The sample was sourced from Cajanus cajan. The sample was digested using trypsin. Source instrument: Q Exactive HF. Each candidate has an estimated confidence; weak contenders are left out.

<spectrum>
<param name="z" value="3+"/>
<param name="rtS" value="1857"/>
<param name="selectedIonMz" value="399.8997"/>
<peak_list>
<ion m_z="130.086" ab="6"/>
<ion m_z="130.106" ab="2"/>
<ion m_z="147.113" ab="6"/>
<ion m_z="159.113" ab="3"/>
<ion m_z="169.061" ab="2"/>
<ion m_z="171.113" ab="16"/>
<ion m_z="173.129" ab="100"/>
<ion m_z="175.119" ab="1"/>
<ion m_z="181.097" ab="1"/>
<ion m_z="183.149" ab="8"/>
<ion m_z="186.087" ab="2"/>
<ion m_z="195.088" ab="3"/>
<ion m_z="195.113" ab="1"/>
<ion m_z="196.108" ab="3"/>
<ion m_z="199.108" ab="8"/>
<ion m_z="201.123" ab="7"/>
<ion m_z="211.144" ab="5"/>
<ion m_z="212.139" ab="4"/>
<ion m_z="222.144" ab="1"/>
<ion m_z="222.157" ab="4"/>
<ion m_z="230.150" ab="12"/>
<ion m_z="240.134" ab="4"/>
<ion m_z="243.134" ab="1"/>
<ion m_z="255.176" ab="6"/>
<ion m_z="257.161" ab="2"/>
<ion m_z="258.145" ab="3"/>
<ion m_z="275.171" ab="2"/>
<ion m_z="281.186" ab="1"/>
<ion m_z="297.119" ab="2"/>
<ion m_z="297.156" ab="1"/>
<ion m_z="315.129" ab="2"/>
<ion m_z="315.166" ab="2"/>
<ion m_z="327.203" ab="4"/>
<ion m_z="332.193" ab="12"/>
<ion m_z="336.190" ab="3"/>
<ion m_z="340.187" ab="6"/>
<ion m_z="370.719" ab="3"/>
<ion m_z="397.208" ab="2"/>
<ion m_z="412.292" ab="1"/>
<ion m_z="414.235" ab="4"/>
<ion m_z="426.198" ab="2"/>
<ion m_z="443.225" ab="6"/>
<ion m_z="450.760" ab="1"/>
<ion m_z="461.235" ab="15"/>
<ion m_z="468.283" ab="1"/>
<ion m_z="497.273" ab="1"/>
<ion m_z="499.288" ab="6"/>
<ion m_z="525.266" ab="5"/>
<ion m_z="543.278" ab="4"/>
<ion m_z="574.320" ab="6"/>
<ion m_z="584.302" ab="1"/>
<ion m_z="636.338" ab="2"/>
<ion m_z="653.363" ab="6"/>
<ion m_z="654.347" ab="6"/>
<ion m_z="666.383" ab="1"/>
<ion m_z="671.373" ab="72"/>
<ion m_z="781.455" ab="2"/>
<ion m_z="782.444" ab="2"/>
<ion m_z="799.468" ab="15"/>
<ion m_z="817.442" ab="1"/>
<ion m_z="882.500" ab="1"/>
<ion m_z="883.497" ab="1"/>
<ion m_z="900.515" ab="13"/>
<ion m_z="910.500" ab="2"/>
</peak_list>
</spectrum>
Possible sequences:
* SIPTKPIEGQK (prob. 0.99)
PTMs: none | Monoisotopic mass: 1196.6765 Da | Precursor mass error: +0.7 ppm | Intensity explained: 87% | Backbone bonds with an ion: 9 of 10 | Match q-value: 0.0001 | From protein: phosphoglucomutase (alpha-D-glucose-1,6-bisphosphate-dependent) (KK1_007636, A0A151U6T2) | Protein positions: 76-86
Interpreted peaks: 147.113 [y1], 275.171 [y2], 332.193 [y3], 461.235 [y4], 574.320 [y5], 671.373 [y6], 336.190 [y6++], 799.468 [y7], 900.515 [y8], 450.760 [y8++], 499.288 [y9++], 201.123 [b2], 130.086 [y1-NH3], 257.161 [y2-H2O], 258.145 [y2-NH3], 315.166 [y3-NH3], 443.225 [y4-H2O], 653.363 [y6-H2O], 654.347 [y6-NH3], 781.455 [y7-H2O], 782.444 [y7-NH3], 882.500 [y8-H2O], 883.497 [y8-NH3], 173.129 [a2], 171.113 [int PT-CO], 181.097 [int PT-H2O], 183.149 [int IP-CO], 186.087 [int GQ], 199.108 [int PT], 211.144 [int IP], 212.139 [int TK-H2O], 230.150 [int TK], 243.134 [int IE], 297.119 [int EGQ-H2O], 315.129 [int EGQ], 327.203 [int PTK], 340.187 [int PIE], 397.208 [int PIEG], 468.283 [int KPIE], 525.266 [int PIEGQ], 666.383 [int PTKPIE]